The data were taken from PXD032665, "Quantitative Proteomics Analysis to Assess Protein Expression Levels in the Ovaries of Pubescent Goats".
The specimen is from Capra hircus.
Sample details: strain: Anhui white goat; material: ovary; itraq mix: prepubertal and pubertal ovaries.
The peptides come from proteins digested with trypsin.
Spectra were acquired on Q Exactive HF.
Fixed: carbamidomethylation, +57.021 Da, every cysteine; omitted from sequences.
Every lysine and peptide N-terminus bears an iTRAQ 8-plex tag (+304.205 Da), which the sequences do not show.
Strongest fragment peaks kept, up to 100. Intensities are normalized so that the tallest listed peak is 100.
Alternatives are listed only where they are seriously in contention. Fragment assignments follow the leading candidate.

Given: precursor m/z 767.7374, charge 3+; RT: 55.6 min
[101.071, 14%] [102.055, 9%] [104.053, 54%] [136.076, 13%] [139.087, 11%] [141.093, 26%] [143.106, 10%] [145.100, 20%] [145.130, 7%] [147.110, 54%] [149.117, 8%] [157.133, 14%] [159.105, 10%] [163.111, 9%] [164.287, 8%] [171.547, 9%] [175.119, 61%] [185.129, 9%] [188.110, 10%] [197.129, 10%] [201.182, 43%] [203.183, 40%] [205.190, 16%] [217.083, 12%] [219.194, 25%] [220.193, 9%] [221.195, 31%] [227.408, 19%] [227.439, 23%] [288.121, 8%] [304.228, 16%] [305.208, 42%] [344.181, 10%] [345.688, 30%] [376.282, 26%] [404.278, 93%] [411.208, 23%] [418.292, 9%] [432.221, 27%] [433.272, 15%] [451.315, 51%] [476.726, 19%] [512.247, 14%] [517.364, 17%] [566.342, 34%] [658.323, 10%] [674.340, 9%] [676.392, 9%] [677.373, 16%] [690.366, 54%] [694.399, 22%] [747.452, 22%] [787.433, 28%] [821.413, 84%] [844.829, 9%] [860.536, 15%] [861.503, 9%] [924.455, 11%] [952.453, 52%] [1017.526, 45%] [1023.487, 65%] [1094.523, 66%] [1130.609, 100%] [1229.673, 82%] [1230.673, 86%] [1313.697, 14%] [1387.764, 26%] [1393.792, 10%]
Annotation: 451.315 is y1 +K, 566.342 is y2 +D, 694.399 is y3 +Q, 433.272 is b1 +Q, 690.366 is b3 +QE, 821.413 is b4 +M, 952.453 is b5 +M, 1023.487 is b6 +A, 1094.523 is b7 +A, 676.392 is y3-H2O, 677.373 is y3-NH3, 861.503 is y5-NH3, 924.455 is a5, 101.071 is Q immonium, 102.055 is E immonium, 104.053 is M immonium
Ranked matches:
* QQEMMAALTDAIQDK (almost certain)
Mods: only the fixed ones
Formula: C83[13C]14H165N25[15N]2O32S2
Bonds covered: 9 of 14
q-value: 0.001
Measured neutral mass: 2300.190 Da